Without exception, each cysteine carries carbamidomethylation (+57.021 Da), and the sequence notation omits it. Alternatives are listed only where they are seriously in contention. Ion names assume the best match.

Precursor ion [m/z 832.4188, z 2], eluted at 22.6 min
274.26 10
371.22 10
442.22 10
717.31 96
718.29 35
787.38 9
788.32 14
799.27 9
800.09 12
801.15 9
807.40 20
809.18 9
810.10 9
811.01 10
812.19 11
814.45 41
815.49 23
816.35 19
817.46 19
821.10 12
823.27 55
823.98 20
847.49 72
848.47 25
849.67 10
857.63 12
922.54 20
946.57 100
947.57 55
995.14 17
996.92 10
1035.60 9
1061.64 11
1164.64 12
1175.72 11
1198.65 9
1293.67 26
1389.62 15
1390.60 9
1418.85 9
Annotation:
m/z 371.22: b3
m/z 807.40: y7
m/z 823.27: p-H2O++
m/z 857.63: b7
m/z 922.54: y8
m/z 1035.60: y9
m/z 1164.64: y10
m/z 1198.65: b10
m/z 1293.67: y11
Proposed sequence: KIQ[+0.9840]EEIDQNVGFSR, probability 0.90
PTMs: deamidation on Q3
Theoretical neutral mass: 1662.8213 Da
Share of listed intensity explained: 19%
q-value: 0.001
Taxon: Equus caballus
Measured neutral mass: 1662.823 Da
Stretches of unproven order: K1-Q3, Q8-V10, G11-R14

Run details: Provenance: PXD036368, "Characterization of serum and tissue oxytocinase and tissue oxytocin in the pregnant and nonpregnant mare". Biological source: Equus caballus. Protease used: trypsin. Instrument of acquisition: Orbitrap Fusion. The fragment scans are low resolution (about ±0.5 m/z).